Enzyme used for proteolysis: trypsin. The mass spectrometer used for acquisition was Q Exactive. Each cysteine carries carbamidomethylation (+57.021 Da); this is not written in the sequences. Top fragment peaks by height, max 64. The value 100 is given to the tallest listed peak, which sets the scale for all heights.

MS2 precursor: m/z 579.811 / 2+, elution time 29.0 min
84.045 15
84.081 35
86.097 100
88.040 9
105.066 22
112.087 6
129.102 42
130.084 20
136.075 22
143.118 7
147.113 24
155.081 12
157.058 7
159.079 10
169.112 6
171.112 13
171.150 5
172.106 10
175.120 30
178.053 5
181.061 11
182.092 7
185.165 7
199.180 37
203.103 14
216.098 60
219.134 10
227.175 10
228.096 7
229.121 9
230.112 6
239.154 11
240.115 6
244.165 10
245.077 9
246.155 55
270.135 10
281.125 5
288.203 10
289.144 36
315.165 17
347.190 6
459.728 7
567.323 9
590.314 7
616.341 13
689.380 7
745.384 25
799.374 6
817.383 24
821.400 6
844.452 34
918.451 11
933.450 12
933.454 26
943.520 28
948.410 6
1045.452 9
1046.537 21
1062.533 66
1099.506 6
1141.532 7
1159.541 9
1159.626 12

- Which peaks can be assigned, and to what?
  175.12 (y1) | 246.16 (y2) | 616.34 (y5) | 745.38 (y6) | 844.45 (y7) | 943.52 (y8) | 216.10 (b2) | 315.17 (b3) | 84.05 (immonium E-18) | 86.10 (immonium L/I) | 112.09 (immonium R-17)

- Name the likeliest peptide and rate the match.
  SQVVEQEIAR
How sure: very high, 99%
Competing matches: none found
Probably mixed in: ILDEVKDAEK, charge 2, m/z 580.32; its peaks: 147.11 (y1) | 227.18 (b2) | 347.19 (y3) | 590.31 (y5) | 689.38 (y6) | 933.45 (y8) | 1046.54 (y9)